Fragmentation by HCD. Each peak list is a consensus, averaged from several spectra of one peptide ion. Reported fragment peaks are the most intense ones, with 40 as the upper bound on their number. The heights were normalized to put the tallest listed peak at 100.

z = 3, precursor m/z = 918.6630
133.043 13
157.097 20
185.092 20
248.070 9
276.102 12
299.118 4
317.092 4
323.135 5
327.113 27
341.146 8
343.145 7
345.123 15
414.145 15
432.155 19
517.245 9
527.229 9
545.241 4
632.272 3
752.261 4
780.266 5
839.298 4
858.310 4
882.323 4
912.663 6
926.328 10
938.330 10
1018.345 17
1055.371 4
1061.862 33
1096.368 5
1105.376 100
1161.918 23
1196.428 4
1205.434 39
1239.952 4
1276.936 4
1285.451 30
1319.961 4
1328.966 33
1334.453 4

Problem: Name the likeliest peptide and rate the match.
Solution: PSC(cam)SISSC(cam)C(cam)RPSC(cam)C(cam)ESSC(cam)C(cam)RPC(cam)
Estimated confidence: 99%
Not ruled out: none

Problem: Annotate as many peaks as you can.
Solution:
  133.043 immonium C(cam)
  157.097 a2
  185.092 b2
  248.070 int(SC(cam))
  276.102 y2
  327.113 b3-H2O
  345.123 b3
  414.145 b4-H2O
  432.155 b4
  517.245 a5
  527.229 b5-H2O
  545.241 b5
  632.272 b6
  752.261 y5
  780.266 y12^2
  839.298 y6
  858.310 y13^2
  912.663 parent-H2O^3
  926.328 y7
  938.330 y14^2
  1018.345 y15^2
  1055.371 y8
  1061.862 y16^2
  1096.368 y17-H2O^2
  1105.376 y17^2
  1196.428 y19-H2O^2
  1205.434 y19^2
  1239.952 b20^2
  1276.936 y20-NH3^2
  1285.451 y20^2
  1319.961 y21-H2O^2
  1328.966 y21^2

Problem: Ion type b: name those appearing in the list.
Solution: b2, b3, b4, b5, b6 and b20.